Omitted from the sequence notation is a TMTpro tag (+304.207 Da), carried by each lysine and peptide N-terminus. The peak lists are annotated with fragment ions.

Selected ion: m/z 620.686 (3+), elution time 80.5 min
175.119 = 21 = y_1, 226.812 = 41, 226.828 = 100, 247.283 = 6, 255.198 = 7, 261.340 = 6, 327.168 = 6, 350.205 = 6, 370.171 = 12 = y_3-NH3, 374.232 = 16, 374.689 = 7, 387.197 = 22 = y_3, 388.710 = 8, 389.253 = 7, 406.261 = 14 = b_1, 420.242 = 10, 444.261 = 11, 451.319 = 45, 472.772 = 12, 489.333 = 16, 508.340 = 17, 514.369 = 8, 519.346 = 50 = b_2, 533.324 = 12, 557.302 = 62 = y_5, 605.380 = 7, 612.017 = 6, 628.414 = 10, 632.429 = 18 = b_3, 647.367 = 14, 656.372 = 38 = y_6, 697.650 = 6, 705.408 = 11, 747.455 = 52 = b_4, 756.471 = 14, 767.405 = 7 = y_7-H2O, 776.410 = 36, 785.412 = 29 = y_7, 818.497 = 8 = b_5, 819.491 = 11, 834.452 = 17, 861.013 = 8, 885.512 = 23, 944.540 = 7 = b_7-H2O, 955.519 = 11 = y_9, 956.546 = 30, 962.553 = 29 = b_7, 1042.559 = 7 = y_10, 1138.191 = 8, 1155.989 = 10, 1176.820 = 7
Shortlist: {"TLIDASGLEVGLPDR": "very strong, 99%"}
Modifications: only the fixed ones
Theoretical neutral mass: 1859.0325 Da
Bond coverage: 12 of 14
Neutral mass: 1859.036 Da
Specificity: one end was not made by the enzyme
Order not fixed by the main ion series: G11-L12, P13-D14

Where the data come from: Proteins were proteolysed with trypsin. Acquisition instrument: Orbitrap Fusion Lumos.